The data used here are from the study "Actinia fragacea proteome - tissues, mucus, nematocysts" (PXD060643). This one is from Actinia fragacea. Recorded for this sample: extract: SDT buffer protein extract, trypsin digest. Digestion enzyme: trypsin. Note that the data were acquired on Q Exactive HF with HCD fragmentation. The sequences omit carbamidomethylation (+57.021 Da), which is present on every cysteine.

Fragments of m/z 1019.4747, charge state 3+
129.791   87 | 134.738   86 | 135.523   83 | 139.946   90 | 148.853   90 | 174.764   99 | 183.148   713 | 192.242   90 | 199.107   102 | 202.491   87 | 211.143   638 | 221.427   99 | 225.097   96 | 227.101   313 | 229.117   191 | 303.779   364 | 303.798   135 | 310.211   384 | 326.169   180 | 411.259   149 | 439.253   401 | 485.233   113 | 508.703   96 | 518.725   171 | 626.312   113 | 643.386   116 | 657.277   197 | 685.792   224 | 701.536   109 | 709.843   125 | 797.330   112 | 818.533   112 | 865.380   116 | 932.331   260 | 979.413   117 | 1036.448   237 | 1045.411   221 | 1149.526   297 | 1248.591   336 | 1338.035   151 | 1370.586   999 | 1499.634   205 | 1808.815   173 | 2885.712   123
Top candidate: YATICQQNGIVPIVEPEVLCDGDHSLE
Posterior probability: 0.90
Other contenders: -
PTMs: only the fixed ones | Theoretical neutral mass: 3055.4267 Da | Bonds covered: 11 of 26 | Observed mass: 3055.402 Da | Termini: one end was not made by the enzyme
Fragment matches: y4 485.233, y6 +GD 657.277, y8 +CD 932.331, y9 +L 1045.411, y12 +PEV 1370.586, y12^2 685.792, y13 +E 1499.634, y16 +PIV 1808.815, b7 865.380, b8 +N 979.413, b9 +G 1036.448, b10 +I 1149.526, b11 +V 1248.591, internal-IVP 310.211, internal-VEP 326.169, internal-PIVE 439.253